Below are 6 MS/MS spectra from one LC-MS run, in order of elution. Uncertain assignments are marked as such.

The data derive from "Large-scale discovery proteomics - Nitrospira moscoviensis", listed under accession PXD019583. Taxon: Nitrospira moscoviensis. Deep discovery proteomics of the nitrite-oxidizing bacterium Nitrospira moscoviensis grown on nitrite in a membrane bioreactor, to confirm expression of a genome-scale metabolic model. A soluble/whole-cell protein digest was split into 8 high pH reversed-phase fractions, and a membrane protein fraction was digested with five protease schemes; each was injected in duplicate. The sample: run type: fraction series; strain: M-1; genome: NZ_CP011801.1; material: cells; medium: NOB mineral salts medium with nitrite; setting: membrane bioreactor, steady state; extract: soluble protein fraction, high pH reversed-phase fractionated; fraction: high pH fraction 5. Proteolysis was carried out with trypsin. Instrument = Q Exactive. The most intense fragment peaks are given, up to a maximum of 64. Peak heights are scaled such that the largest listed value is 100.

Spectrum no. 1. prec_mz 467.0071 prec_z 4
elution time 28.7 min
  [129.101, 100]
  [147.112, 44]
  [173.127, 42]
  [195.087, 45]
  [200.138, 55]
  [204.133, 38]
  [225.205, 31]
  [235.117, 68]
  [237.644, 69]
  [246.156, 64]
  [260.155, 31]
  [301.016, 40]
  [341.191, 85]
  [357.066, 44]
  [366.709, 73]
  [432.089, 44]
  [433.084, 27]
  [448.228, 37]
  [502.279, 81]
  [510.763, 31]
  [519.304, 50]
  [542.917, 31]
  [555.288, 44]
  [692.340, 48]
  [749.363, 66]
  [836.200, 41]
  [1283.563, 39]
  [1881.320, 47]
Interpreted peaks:
147.112 y1
204.133 y2
341.191 y3
555.288 y5
692.340 y6
749.363 y7
510.763 y10++
519.304 b4
260.155 b4++
366.709 b6++
502.279 b9++
129.101 a1
195.087 GH internal
235.117 PH internal
448.228 PHVN internal
Top candidate: [+27.9949]-KKPHVNIGTIGHVDHGK, 50% or KK[+27.9949]PHVNIGTIGHVDHGK, 25% or K[+27.9949]KPHVNIGTIGHVDHGK, 10%
Too few site-determining ions to place the modification firmly.

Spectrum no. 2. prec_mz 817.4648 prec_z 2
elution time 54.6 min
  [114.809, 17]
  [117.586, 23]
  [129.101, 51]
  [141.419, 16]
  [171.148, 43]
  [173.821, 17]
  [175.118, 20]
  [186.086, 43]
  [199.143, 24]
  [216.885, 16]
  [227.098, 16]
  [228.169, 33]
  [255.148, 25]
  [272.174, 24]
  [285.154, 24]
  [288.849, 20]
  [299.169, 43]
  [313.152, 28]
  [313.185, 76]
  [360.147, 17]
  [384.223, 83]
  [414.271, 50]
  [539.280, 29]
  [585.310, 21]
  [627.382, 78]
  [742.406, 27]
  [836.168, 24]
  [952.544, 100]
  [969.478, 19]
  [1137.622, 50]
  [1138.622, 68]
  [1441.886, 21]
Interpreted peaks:
414.271 y4
627.382 y6
742.406 y7
952.544 y9
1137.622 y11
199.143 b2
313.185 b3
384.223 b4
129.101 y1-H2O
171.148 a2
186.086 NA internal
285.154 VNA internal
299.169 NAI internal
539.280 PIDGK[+27.9949] internal
1138.622 y11 M+1
Top candidate: VVNAIGQPIDGK[+27.9949]GPIK, 90%
Molecular formula: C73H124N20O22; Bonds covered: 8 of 15

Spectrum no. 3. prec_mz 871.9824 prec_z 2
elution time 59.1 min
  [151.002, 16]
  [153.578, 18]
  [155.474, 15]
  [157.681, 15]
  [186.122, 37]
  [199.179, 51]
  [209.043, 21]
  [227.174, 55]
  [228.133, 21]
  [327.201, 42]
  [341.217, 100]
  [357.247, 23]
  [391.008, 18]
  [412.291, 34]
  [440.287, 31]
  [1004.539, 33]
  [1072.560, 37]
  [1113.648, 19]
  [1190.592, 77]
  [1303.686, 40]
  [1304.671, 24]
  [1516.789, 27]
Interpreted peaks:
357.247 y3
1004.539 y9
1190.592 y11
1303.686 y12
1516.789 y14
227.174 b2
341.217 b3
440.287 b4
1072.560 b10
199.179 a2
412.291 a4
186.122 KG internal
228.133 IN internal
327.201 INV internal
Top candidate: LINVLGEPVDEKGPIK plus a sodium ion in place of a proton (+21.982 Da), site not determined, 40% or another sequence or form, 60%

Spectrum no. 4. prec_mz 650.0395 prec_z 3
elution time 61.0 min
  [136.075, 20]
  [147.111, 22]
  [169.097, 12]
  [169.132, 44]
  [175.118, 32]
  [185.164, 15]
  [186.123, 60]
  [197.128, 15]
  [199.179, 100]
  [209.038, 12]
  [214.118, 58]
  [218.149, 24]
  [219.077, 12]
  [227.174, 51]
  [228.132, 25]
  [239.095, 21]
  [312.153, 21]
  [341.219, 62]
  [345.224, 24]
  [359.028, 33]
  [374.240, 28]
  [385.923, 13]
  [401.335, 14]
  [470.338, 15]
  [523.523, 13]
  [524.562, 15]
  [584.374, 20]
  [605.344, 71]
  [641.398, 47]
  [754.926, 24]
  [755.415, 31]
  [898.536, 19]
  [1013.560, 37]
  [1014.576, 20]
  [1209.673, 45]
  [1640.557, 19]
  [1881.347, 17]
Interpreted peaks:
147.111 y1
218.149 y2
374.240 y3
584.374 y5
641.398 y6
898.536 y8
1013.560 y9
1209.673 y11
605.344 y11++
754.926 y14++
227.174 b2
341.219 b3
199.179 a2
169.132 PV-CO internal
186.123 KG internal
197.128 PV internal
214.118 NV internal
228.132 IN internal
312.153 PVD internal
Top candidate: LINVLGEPVDEKGPIK[+27.9949]AK, 90%
Molecular formula: C88H150N22O27; Bonds covered: 11 of 17

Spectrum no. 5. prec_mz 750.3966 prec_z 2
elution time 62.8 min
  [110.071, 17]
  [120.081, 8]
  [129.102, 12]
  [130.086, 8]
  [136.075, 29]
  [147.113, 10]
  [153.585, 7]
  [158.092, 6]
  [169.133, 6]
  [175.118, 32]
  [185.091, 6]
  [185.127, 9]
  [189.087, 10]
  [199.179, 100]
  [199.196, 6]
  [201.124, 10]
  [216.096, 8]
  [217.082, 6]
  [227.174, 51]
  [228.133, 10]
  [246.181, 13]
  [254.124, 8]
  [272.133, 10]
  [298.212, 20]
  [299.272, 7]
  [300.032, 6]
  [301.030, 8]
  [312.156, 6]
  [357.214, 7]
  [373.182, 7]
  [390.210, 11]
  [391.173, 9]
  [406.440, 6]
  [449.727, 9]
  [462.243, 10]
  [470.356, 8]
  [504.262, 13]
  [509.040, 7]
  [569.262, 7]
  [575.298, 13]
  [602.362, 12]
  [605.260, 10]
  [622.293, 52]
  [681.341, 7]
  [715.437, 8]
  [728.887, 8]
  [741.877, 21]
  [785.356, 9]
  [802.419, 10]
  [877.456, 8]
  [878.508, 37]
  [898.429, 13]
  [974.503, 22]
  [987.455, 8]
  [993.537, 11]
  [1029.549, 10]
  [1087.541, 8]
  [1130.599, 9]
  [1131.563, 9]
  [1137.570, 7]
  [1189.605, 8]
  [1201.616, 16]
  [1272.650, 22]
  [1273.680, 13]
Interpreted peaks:
175.118 y1
390.210 y3
602.362 y5
715.437 y6
878.508 y7
993.537 y8
254.124 b2
622.293 b6
785.356 b7
898.429 b8
449.727 b8++
158.092 y1-NH3
272.133 y2-NH3
373.182 y3-NH3
391.173 b4-NH3
605.260 b6-NH3
741.877 p-NH3++
312.156 PVD internal
136.075 Y immonium
Top candidate: RN[-17.0265]GPVDYIIVTNR, 60% or another sequence or form, 40%

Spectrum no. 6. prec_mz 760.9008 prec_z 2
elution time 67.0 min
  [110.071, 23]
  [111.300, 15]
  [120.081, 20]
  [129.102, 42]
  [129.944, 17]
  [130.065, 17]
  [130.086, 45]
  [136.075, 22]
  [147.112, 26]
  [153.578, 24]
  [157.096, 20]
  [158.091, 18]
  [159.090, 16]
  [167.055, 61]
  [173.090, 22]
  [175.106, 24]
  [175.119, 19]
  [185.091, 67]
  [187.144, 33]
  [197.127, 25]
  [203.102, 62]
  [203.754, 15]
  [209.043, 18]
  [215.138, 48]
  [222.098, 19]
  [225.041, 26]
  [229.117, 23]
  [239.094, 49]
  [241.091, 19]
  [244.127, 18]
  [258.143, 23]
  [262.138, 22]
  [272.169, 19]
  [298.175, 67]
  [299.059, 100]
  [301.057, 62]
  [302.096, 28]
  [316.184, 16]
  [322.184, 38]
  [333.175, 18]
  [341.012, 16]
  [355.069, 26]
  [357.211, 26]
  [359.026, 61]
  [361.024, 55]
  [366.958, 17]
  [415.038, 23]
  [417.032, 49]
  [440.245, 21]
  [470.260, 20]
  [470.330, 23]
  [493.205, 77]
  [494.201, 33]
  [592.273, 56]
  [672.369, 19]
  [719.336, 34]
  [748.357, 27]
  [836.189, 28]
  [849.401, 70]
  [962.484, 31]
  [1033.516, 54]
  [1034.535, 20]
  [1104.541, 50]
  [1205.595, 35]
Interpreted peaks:
147.112 y1
262.138 y2
333.175 y3
493.205 y4
592.273 y5
748.357 y6
849.401 y7
962.484 y8
1033.516 y9
1104.541 y10
1205.595 y11
203.102 b2
316.184 b3
129.102 y1-H2O
130.086 y1-NH3
244.127 y2-H2O
185.091 b2-H2O
298.175 b3-H2O
470.260 b5-H2O
175.106 a2
357.211 TK[+27.9949]V internal
Top candidate: TTLTAALTK[+27.9949]VC[+57.0215]ADK, 90%
Molecular formula: C64H113N17O23S; Bonds covered: 12 of 13